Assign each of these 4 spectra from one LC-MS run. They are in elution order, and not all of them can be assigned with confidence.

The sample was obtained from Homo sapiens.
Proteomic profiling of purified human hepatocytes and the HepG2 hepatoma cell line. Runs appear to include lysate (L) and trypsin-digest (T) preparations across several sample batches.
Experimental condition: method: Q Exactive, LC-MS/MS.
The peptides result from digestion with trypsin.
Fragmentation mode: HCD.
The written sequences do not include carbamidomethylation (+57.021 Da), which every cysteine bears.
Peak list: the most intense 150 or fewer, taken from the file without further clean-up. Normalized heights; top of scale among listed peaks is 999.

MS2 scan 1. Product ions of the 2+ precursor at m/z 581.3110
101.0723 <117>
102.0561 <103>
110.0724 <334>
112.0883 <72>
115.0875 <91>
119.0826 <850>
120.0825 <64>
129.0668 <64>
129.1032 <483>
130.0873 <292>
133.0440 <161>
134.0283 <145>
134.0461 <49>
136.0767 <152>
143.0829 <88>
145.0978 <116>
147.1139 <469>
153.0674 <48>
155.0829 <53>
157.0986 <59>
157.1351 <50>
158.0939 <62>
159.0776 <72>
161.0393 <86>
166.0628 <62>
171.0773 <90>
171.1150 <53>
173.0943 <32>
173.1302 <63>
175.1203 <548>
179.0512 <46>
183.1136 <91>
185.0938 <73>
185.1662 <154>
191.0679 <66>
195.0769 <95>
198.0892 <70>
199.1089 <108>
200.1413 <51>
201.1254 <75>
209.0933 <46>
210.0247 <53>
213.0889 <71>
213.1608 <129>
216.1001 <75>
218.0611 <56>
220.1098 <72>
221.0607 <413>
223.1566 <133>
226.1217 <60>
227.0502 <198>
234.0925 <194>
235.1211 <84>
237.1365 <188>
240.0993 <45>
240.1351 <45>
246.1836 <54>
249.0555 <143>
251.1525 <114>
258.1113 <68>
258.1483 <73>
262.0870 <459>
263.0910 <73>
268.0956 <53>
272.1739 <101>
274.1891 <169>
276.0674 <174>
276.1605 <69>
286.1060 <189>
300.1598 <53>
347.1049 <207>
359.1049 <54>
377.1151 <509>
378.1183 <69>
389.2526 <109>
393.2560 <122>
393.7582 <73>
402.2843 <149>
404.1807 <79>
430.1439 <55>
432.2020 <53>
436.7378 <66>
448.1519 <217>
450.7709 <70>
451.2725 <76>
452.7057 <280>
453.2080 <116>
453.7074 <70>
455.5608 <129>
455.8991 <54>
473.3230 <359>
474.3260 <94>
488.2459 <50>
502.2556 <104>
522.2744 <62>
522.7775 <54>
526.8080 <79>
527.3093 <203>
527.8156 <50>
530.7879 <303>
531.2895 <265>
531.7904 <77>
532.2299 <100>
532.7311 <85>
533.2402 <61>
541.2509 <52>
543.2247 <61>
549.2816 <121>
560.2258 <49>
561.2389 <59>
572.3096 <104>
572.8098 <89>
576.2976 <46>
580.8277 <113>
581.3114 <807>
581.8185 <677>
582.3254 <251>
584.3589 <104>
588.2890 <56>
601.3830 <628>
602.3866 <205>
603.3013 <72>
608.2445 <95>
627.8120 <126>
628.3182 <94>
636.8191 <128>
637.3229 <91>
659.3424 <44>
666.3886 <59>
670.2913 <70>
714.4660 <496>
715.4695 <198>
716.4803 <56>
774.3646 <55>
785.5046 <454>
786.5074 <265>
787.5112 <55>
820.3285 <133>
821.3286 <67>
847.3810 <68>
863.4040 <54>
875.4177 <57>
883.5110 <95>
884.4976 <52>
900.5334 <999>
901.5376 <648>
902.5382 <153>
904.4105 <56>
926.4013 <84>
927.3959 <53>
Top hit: TCDALQAKVR
Estimated confidence: 99%
Matched intensity: 50%; Backbone bonds with an ion: 9 of 9; Species: Homo sapiens
Interpreted peaks: 175.1203 is y1; 274.1891 is y2; 402.2843 is y3; 473.3230 is y4; 601.3830 is y5; 714.4660 is y6; 785.5046 is y7; 393.2560 is y7^2; 900.5334 is y8; 450.7709 is y8^2; 530.7879 is y9^2; 262.0870 is b2; 377.1151 is b3; 448.1519 is b4; 561.2389 is b5; 158.0939 is y1-17; 584.3589 is y5-17; 883.5110 is y8-17; 522.2744 is y9-17^2; 359.1049 is b3-18; 430.1439 is b4-18; 543.2247 is b5-18; 234.0925 is a2; 533.2402 is a5; 572.3096 is precursor-18^2; 581.3114 is precursor^2; 300.1598 is internal DAL; 347.1049 is internal CDA; 101.0723 is Imm-Q; 112.0883 is Imm-R-17; 133.0440 is Imm-C(cam); 263.0910 is b2 13C; 378.1183 is b3 13C; 393.7582 is y7^2 13C; 451.2725 is y8^2 13C; 474.3260 is y4 13C; 522.7775 is y9-17^2 13C; 531.2895 is y9^2 13C; 531.7904 is y9^2 13C2; 572.8098 is precursor-18^2 13C; 581.8185 is precursor^2 13C; 582.3254 is precursor^2 13C2; 602.3866 is y5 13C; 715.4695 is y6 13C; 786.5074 is y7 13C; 787.5112 is y7 13C2; 901.5376 is y8 13C; 902.5382 is y8 13C2

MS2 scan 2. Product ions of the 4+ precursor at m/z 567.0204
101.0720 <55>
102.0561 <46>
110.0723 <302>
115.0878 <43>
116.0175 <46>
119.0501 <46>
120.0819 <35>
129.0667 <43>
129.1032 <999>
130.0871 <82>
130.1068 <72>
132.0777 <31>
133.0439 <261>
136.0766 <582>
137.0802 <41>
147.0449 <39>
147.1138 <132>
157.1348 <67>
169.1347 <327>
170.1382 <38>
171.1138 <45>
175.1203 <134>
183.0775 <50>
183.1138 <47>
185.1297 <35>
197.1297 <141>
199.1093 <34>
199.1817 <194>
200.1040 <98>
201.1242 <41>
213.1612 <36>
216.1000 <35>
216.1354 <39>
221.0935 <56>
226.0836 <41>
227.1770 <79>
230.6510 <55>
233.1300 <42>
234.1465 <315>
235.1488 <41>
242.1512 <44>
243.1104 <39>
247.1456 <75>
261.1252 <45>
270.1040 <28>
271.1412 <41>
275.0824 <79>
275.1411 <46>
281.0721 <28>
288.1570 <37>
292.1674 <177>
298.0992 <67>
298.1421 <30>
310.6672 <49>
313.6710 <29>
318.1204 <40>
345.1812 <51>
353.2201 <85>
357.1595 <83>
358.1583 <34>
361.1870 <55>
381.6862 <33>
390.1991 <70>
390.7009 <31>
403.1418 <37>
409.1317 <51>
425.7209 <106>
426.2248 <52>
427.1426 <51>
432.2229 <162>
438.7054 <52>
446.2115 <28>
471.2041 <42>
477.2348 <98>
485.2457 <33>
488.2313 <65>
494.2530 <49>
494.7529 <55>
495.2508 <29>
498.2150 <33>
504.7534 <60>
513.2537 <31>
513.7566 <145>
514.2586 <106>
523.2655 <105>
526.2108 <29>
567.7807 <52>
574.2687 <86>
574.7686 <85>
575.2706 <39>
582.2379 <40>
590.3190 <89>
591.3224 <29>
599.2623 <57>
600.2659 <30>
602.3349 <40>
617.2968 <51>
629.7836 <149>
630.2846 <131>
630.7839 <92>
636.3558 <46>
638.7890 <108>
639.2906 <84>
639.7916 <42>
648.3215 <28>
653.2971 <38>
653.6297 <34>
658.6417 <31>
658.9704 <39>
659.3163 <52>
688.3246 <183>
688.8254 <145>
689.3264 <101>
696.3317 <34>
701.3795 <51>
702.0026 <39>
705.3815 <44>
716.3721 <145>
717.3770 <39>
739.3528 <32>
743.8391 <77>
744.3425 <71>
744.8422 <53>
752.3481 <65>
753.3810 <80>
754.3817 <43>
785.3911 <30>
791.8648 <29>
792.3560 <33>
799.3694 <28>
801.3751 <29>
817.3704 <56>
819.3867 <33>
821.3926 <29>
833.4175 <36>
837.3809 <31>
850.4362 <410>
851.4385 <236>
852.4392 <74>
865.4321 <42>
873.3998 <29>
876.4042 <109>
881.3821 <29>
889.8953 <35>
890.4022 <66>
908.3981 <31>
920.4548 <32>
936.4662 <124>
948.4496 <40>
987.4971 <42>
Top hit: YKPVCNQVECHPYLN(deam)QSK
Estimated confidence: 50%
Other possibilities: YKPVCNQVECHPYLNQ(deam)SK 45%
The peaks do not settle the modification site.
Species: Homo sapiens
Interpreted peaks for the first candidate: 147.1138 is y1; 234.1465 is y2; 477.2348 is y4; 590.3190 is y5; 753.3810 is y6; 850.4362 is y7; 425.7209 is y7^2; 987.4971 is y8; 494.2530 is y8^2; 574.2687 is y9^2; 638.7890 is y10^2; 688.3246 is y11^2; 752.3481 is y12^2; 658.6417 is y16^3; 292.1674 is b2; 648.3215 is b5; 381.6862 is b6^2; 129.1032 is y1-18; 130.0871 is y1-17; 216.1354 is y2-18; 345.1812 is y3-17; 833.4175 is y7-17; 485.2457 is y8-18^2; 629.7836 is y10-18^2; 743.8391 is y12-17^2; 275.1411 is b2-17; 873.3998 is b7-17; 357.1595 is internal PVC; 403.1418 is internal CNQ; 409.1317 is internal ECH-18; 427.1426 is internal ECH; 471.2041 is internal PVCN; 526.2108 is internal VECH; 599.2623 is internal PVCNQ; 617.2968 is internal PYLN(deam)Q; 101.0720 is Imm-Q; 102.0561 is Imm-E; 110.0723 is Imm-H; 133.0439 is Imm-C(cam); 136.0766 is Imm-Y; 130.1068 is y1-18 13C; 137.0802 is Imm-Y 13C; 235.1488 is y2 13C; 426.2248 is y7^2 13C; 494.7529 is y8^2 13C; 495.2508 is y8^2 13C2; 574.7686 is y9^2 13C; 575.2706 is y9^2 13C2; 591.3224 is y5 13C; 600.2659 is internal PVCNQ 13C; 630.2846 is y10-18^2 13C; 630.7839 is y10-18^2 13C2; 639.2906 is y10^2 13C; 639.7916 is y10^2 13C2; 658.9704 is y16^3 13C; 688.8254 is y11^2 13C; 689.3264 is y11^2 13C2; 744.3425 is y12-17^2 13C; 744.8422 is y12-17^2 13C2; 754.3817 is y6 13C; 851.4385 is y7 13C; 852.4392 is y7 13C2

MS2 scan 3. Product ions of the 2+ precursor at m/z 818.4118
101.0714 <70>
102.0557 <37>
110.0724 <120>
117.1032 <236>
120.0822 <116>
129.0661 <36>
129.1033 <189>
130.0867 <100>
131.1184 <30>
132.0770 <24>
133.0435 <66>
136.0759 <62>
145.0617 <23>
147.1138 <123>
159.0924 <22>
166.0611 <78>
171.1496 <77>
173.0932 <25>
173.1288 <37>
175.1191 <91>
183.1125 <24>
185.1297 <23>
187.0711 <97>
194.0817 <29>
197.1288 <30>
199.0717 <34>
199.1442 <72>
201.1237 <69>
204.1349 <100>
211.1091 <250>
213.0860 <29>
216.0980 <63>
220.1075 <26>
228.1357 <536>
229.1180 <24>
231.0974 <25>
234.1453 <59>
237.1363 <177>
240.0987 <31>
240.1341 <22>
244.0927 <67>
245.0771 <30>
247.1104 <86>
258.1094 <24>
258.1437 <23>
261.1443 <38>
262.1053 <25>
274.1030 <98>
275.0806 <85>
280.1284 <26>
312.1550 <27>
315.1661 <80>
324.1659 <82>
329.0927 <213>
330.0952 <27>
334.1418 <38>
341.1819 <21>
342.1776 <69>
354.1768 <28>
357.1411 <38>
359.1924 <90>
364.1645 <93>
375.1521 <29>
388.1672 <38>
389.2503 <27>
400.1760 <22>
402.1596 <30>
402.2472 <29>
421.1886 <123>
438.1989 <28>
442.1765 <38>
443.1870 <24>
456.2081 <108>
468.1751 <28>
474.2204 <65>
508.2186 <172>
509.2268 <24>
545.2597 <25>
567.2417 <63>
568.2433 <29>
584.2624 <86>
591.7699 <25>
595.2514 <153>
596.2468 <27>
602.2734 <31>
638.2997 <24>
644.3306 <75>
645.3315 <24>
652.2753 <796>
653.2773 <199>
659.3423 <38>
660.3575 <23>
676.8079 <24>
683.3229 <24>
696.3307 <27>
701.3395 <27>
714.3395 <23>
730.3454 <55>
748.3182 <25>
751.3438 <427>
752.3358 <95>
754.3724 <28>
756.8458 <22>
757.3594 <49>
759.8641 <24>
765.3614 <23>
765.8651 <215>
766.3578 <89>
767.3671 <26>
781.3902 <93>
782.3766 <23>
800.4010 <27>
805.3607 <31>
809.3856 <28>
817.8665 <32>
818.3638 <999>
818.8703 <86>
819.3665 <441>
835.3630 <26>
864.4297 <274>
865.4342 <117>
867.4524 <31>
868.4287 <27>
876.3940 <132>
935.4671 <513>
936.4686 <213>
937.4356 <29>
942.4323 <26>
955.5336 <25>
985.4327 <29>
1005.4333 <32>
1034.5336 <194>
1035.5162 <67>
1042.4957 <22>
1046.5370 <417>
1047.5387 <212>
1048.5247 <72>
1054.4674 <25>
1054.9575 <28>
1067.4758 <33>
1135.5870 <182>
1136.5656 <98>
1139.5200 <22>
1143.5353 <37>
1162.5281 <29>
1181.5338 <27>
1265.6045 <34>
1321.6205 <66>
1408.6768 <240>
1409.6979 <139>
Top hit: VQSGQ(deam)TVALVGSSGCGK
Estimated confidence: 99%
Matched intensity: 46%; Backbone bonds with an ion: 14 of 16; Species: Homo sapiens
Interpreted peaks: 147.1138 is y1; 204.1349 is y2; 364.1645 is y3; 421.1886 is y4; 508.2186 is y5; 595.2514 is y6; 652.2753 is y7; 751.3438 is y8; 864.4297 is y9; 935.4671 is y10; 1034.5336 is y11; 1135.5870 is y12; 1408.6768 is y15; 228.1357 is b2; 315.1661 is b3; 602.2734 is b6; 701.3395 is b7; 129.1033 is y1-18; 130.0867 is y1-17; 696.3307 is y15-17^2; 759.8641 is y16-18^2; 211.1091 is b2-17; 354.1768 is b4-18; 584.2624 is b6-18; 754.3724 is b8-18; 867.4524 is b9-18; 868.4287 is b9-17; 145.0617 is internal SG; 173.1288 is internal TV-28; 183.1125 is internal TV-18; 185.1297 is internal AL; 187.0711 is internal GQ(deam); 201.1237 is internal TV; 213.0860 is internal Q(deam)T-18; 216.0980 is internal QS; 231.0974 is internal Q(deam)T; 274.1030 is internal SGQ(deam); 275.0806 is internal GCG; 375.1521 is internal SGQ(deam)T; 101.0714 is Imm-Q; 133.0435 is Imm-C(cam); 509.2268 is y5 13C; 653.2773 is y7 13C; 865.4342 is y9 13C; 936.4686 is y10 13C

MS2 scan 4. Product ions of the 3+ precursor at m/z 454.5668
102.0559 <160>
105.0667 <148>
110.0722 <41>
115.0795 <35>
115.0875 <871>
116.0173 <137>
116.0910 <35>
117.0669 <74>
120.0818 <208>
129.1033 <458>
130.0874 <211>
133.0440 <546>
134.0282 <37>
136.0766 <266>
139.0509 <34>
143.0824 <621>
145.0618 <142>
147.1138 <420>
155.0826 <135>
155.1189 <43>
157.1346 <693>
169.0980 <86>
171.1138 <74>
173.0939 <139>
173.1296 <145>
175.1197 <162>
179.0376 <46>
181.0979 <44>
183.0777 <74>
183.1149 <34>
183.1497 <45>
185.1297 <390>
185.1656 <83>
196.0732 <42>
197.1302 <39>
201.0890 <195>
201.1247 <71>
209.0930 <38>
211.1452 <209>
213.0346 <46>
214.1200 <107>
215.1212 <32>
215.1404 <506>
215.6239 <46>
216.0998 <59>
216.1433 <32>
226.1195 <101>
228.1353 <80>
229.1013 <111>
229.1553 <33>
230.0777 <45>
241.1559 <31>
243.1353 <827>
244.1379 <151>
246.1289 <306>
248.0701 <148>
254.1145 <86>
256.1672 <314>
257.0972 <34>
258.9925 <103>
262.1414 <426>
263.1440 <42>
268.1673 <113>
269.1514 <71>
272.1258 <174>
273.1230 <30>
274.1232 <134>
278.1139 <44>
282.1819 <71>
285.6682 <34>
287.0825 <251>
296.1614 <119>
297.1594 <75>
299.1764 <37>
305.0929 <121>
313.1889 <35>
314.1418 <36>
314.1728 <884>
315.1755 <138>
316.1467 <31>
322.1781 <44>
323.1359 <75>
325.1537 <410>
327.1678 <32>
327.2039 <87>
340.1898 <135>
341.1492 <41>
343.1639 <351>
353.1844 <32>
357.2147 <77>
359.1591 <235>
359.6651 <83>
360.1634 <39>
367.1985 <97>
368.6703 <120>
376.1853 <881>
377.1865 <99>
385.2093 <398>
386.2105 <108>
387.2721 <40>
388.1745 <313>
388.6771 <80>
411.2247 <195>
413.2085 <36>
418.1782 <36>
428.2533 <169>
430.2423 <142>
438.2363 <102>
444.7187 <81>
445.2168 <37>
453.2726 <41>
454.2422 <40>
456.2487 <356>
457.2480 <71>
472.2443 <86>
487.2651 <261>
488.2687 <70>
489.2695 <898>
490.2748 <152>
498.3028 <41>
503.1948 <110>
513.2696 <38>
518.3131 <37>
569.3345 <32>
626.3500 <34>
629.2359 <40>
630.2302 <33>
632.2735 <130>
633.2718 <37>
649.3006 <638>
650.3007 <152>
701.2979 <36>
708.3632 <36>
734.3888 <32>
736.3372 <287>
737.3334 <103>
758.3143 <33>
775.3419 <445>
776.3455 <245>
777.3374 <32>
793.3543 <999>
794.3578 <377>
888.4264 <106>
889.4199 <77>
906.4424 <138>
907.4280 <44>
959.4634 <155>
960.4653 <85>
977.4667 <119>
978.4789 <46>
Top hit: AALEALGSCLNN(deam)K
Estimated confidence: 99%
Matched intensity: 77%; Backbone bonds with an ion: 11 of 12; Species: Homo sapiens
Interpreted peaks: 147.1138 is y1; 262.1414 is y2; 376.1853 is y3; 489.2695 is y4; 649.3006 is y5; 325.1537 is y5^2; 736.3372 is y6; 368.6703 is y6^2; 793.3543 is y7; 906.4424 is y8; 143.0824 is b2; 256.1672 is b3; 385.2093 is b4; 456.2487 is b5; 569.3345 is b6; 626.3500 is b7; 129.1033 is y1-18; 130.0874 is y1-17; 359.1591 is y3-17; 472.2443 is y4-17; 632.2735 is y5-17; 359.6651 is y6-18^2; 775.3419 is y7-18; 388.1745 is y7-18^2; 888.4264 is y8-18; 444.7187 is y8-18^2; 959.4634 is y9-18; 367.1985 is b4-18; 438.2363 is b5-18; 115.0875 is a2; 357.2147 is a4; 428.2533 is a5; 117.0669 is internal GS-28; 145.0618 is internal GS; 157.1346 is internal AL-28; 171.1138 is internal LG; 173.0939 is internal EA-28; 183.0777 is internal EA-18; 185.1297 is internal AL; 201.0890 is internal EA; 215.1404 is internal LE-28; 228.1353 is internal LN; 230.0777 is internal NN(deam); 243.1353 is internal LE; 246.1289 is internal CL-28; 248.0701 is internal SC; 274.1232 is internal CL; 287.0825 is internal GSC-18; 296.1614 is internal ALE-18; 305.0929 is internal GSC; 314.1728 is internal ALE; 343.1639 is internal LNN(deam); 418.1782 is internal LGSC; 503.1948 is internal CLNN(deam); 102.0559 is Imm-E; 133.0440 is Imm-C(cam); 116.0910 is a2 13C; 216.1433 is internal LE-28 13C; 244.1379 is internal LE 13C; 263.1440 is y2 13C; 315.1755 is internal ALE 13C; 360.1634 is y6-18^2 13C; 377.1865 is y3 13C; 386.2105 is b4 13C; 388.6771 is y7-18^2 13C; 445.2168 is y8-18^2 13C; 457.2480 is b5 13C; 490.2748 is y4 13C; 633.2718 is y5-17 13C; 650.3007 is y5 13C; 776.3455 is y7-18 13C; 794.3578 is y7 13C; 960.4653 is y9-18 13C